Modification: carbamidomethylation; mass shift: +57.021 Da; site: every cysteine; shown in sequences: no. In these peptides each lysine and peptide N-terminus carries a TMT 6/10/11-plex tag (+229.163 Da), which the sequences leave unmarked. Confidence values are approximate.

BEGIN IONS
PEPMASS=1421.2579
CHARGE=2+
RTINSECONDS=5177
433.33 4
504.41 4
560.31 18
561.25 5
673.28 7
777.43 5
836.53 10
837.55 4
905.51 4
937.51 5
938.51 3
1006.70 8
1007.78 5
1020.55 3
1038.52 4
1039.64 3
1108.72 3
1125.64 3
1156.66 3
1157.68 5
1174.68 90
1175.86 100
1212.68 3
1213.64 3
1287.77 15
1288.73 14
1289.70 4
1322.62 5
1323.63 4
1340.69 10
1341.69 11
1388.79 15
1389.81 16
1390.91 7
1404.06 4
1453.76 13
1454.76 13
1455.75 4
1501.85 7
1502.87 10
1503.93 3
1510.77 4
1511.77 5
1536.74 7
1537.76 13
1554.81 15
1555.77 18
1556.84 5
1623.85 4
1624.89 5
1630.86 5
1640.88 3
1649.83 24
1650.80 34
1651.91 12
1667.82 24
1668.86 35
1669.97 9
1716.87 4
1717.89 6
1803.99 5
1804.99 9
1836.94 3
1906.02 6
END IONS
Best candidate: ASGDLYTTSSQLTLPATQCLAGK
ID confidence: very strong
Modifications: only the fixed ones; Molecular formula: C117[13C]8H207N29[15N]2O41S; Monoisotopic mass: 2840.4996 Da; Precursor mass error: +0.6 ppm; Matched intensity: 65%; Bonds covered: 16 of 22; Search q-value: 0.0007; Source protein: Immunoglobulin heavy constant alpha 1 (IGHA1, P01876); Protein's organism: Homo sapiens; Measured neutral mass: 2840.501 Da
Assigned peaks:
1174.68 → y9
1650.80 → b14-NH3
1667.82 → b14
1649.83 → b14-H2O
560.31 → b4
1555.77 → b13 isotope
1389.81 → y11 isotope
1554.81 → b13
1388.79 → y11
1287.77 → y10
1288.73 → y10 isotope
1454.76 → b12 isotope
1537.76 → b13-NH3
1453.76 → b12
1651.91 → b14-NH3 isotope
836.53 → b6
1340.69 → b11
1006.70 → y7
1536.74 → b13-H2O
1501.85 → y12
673.28 → b5
937.51 → b7
1157.68 → y9-NH3
1803.99 → y15
777.43 → y5
561.25 → b4 isotope
1007.78 → y7 isotope
1322.62 → b11-H2O
1716.87 → y14
1038.52 → b8
504.41 → y3
433.33 → y2
837.55 → b6 isotope
905.51 → y6
1125.64 → b9
1020.55 → b8-H2O
1156.66 → y9-H2O
938.51 → b7 isotope
1039.64 → b8 isotope
1212.68 → b10

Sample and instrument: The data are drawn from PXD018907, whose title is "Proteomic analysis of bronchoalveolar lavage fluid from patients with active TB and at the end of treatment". Material from Homo sapiens was analysed. BALF supernatant filtered, concentrated, albumin/IgG depleted, acetone precipitated, FASP trypsin digestion, TMT 10-plex labelling, pooled, C18 StageTip high-pH fractionation (10 fractions); nanoLC C18, Orbitrap Fusion Lumos, positive DDA SPS-MS3. Cleavage enzyme: trypsin. Run on Orbitrap Fusion Lumos, fragmented with CID. Fragment tolerance: 0.5 m/z.